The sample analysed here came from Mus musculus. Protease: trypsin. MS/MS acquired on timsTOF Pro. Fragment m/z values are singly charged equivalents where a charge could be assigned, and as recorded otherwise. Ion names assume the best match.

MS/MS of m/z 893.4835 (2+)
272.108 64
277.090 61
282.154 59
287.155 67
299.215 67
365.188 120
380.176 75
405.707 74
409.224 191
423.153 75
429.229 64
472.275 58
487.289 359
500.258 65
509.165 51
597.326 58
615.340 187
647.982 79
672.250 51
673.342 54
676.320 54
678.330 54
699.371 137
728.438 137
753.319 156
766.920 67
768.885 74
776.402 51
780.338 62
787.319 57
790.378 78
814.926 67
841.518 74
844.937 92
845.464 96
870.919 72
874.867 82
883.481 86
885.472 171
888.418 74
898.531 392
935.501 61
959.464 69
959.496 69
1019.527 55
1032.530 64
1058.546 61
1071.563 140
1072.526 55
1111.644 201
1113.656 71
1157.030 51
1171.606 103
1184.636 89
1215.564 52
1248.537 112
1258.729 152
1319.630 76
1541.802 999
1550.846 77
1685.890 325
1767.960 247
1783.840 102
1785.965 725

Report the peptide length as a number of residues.
Residues: 16.

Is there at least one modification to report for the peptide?
Nope.

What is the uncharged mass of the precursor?
The value is 1784.952 Da, the product of (m/z − 1.00728) and 2.

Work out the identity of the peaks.
487.289: y5 | 615.340: y6 | 728.438: y7 | 841.518: y8 | 898.531: y9 | 1111.644: y11 | 1258.729: y12 | 365.188: b3 | 1058.546: b9 | 1171.606: b10 | 597.326: y6-18 | 766.920: y14-17^2 | 1785.965: prec

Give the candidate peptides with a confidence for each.
1. VHQYFNVGLIQPGSVK: near certain

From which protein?
Complement C3 (C3, P01027), residues 1463 to 1478.

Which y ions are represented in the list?
y5, y6, y7, y8, y9, y11 and y12.

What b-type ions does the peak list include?
b3, b9 and b10.

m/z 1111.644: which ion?
m/z 1111.644 is identified as y11, representing the last 11 residues (NVGLIQPGSVK), charge 1+.